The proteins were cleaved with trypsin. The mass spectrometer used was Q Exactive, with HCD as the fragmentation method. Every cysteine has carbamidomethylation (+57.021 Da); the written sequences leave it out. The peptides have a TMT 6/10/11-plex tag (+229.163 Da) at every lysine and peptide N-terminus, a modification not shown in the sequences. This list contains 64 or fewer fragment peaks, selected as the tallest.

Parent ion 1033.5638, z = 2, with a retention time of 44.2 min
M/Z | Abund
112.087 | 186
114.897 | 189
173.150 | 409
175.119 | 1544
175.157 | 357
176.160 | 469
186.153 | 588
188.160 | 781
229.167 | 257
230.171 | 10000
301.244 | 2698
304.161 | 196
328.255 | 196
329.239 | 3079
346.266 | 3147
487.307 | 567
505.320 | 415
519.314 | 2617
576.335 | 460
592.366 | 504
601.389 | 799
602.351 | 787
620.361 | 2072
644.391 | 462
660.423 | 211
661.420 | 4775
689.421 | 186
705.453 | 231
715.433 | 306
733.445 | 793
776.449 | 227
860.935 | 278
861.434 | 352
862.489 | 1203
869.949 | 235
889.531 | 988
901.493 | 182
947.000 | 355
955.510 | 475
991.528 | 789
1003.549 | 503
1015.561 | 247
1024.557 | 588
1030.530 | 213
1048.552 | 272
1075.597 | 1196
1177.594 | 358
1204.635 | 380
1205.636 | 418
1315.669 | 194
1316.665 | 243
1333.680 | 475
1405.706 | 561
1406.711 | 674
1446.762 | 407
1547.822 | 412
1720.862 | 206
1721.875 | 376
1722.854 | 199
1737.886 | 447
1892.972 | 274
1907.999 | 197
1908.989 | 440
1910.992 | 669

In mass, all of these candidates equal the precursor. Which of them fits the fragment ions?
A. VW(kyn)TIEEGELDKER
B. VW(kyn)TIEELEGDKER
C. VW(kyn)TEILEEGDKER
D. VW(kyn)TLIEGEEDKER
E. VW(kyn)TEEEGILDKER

Choose A, VW(kyn)TIEEGELDKER. Series b and y, matched ions: 20 for A, 17 for B, 13 for C, 13 for D and 13 for E.

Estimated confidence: probable, 90%
Peak annotations: imm. R-NH3 at 112.09; y1 at 175.12; cleaved tag at 230.17; a1 at 301.24; y2 at 304.16; b1 at 329.24; internal KE at 487.31; b2 at 519.31; a3 at 592.37; b3-H2O at 602.35; b3 at 620.36; y3-NH3 at 644.39; y3 at 661.42; a4 at 705.45; b4-H2O at 715.43; b4 at 733.45; y4 at 776.45; y12-NH3^2 at 860.94; y12-NH3^2 13C at 861.43; b5 at 862.49; y5 at 889.53; b6 at 991.53; precursor-H2O^2 at 1024.56; b7 at 1048.55; y7 at 1075.60; b8 at 1177.59; y8 at 1204.64; y8 13C at 1205.64; y9-H2O at 1315.67; y9-NH3 at 1316.67; y9 at 1333.68; b10 at 1405.71; b10 13C at 1406.71; y10 at 1446.76; y11 at 1547.82; y12-NH3 at 1720.86; y12-NH3 13C at 1721.88; y12 at 1737.89